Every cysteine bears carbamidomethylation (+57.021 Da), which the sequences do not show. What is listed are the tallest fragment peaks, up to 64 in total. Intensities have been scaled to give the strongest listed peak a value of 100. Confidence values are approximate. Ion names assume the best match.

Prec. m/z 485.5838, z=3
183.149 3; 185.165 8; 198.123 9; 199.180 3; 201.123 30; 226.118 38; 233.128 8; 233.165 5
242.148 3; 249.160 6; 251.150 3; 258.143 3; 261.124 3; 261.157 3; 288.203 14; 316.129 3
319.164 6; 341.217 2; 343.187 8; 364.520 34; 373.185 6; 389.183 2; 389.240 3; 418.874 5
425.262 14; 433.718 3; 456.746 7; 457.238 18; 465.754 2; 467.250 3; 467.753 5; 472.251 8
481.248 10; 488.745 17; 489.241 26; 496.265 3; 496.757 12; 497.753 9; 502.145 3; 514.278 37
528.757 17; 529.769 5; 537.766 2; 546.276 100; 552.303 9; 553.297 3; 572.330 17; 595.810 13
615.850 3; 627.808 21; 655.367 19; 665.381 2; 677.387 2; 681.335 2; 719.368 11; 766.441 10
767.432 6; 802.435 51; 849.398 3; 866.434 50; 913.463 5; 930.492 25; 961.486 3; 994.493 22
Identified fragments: {"198.123": "internal PQ-CO", "201.123": "b2", "226.118": "internal PQ", "233.128": "internal YP-CO", "251.150": "internal HL", "261.124": "internal YP", "288.203": "y2", "364.520": "y8 3+", "373.185": "internal PQF", "389.183": "internal YPQ", "418.874": "y9 3+", "425.262": "y3", "433.718": "y6 2+", "465.754": "y7-CH4SO 2+", "489.241": "y7-NH3 2+", "497.753": "y7 2+", "514.278": "y8-CH4SO 2+", "537.766": "y8-NH3 2+", "546.276": "y8 2+", "572.330": "y4", "595.810": "y9-CH4SO 2+", "627.808": "y9 2+", "655.367": "y5-CH4SO", "719.368": "y5", "802.435": "y6-CH4SO", "866.434": "y6", "930.492": "y7-CH4SO", "994.493": "y7"}
ID: SLYPQFM(+15.99)FHLR
Confidence: 99%
Other contenders: none
Modified residues: oxidation on M7 | Formula: C69H99N17O16S | Calculated monoisotopic mass: 1453.7176 Da | Bond coverage: 8 of 10 | Measured neutral mass: 1453.730 Da

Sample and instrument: Sampled organism(s): Homo sapiens. Recorded for this sample: run type: fraction series; material: cell lysate tryptic digest; method: 2D SCX-RP UHPLC-MS/MS, long gradients; fraction: SCX 500 mM salt step. Fragmentation = HCD.